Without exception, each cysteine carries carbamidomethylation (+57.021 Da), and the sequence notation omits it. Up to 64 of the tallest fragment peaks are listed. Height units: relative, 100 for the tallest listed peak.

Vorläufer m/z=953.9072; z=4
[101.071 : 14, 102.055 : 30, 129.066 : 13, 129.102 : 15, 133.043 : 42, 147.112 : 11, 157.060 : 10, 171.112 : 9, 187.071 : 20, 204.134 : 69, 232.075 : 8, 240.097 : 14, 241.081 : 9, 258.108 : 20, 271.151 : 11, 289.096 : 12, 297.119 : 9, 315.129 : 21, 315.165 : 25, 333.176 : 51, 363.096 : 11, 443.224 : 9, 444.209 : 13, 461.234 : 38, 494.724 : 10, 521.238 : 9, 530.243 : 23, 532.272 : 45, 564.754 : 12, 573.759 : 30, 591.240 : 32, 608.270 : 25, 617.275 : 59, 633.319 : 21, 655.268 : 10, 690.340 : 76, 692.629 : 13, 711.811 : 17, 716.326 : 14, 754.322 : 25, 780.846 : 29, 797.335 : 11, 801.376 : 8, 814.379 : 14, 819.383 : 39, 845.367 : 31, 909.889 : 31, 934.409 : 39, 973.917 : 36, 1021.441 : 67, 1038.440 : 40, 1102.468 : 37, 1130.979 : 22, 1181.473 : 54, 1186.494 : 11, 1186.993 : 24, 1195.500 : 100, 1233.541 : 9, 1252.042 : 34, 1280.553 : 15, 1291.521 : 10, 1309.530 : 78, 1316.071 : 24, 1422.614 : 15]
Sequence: NRKEGGGDSSASSPTEEEQEQGEIGACSDEGTAQEGK selected as M+1, probability 0.90
Modified residues: only the fixed ones | Elemental formula: C147H235N47O70S | Calculated mass: 3810.5995 Da | Backbone bonds with an ion: 28 of 36 | Organism: Homo sapiens | Precursor neutral mass: 3811.600 Da (M+1 peak)
Peak annotations:
1195.500  b(23) 2+
1309.530  y(13)
690.340  y(7)
204.134  y(2)
1021.441  y(10)
617.275  b(13) 2+
1181.473  y(11)
333.176  y(3)
532.272  y(5)
133.043  immonium C(cam)
1038.440  b(20) 2+
819.383  y(8)
934.409  y(9)
461.234  y(4)
1102.468  b(21) 2+
973.917  b(19) 2+
1252.042  b(24) 2+
591.240  y(11) 2+
909.889  b(18) 2+
845.367  b(17) 2+
573.759  b(12) 2+
102.055  immonium E
780.846  b(16) 2+
315.165  y(3)-H2O
754.322  b(22) 3+
608.270  b(13)-H2O 2+
1186.993  b(23)-NH3 2+
1316.071  b(26) 2+
530.243  b(11) 2+
1130.979  b(22) 2+
315.129  internal EQG
633.319  y(6)
187.071  internal EG
258.108  internal EQ
711.811  y(14) 2+
129.102  y(1)-H2O
1422.614  y(14)
1280.553  b(25) 2+
814.379  b(8)
101.071  immonium Q
240.097  internal EQ-H2O
716.326  b(15) 2+
692.629  b(20) 3+
129.066  internal GA
289.096  internal GAC
564.754  b(12)-H2O 2+
147.112  y(1)
363.096  internal CSD
1186.494  b(23)-H2O 2+
797.335  b(23) 3+
271.151  b(2)
655.268  y(13) 2+
1291.521  y(13)-H2O
494.724  b(10) 2+
443.224  y(4)-H2O
1233.541  b(13)
521.238  b(11)-H2O 2+
171.112  internal IG
297.119  internal EQG-H2O
801.376  y(8)-H2O
232.075  internal AC

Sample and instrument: Biological source: Homo sapiens. Peptides were generated by digestion with trypsin. Tandem mass spectra were obtained by HCD.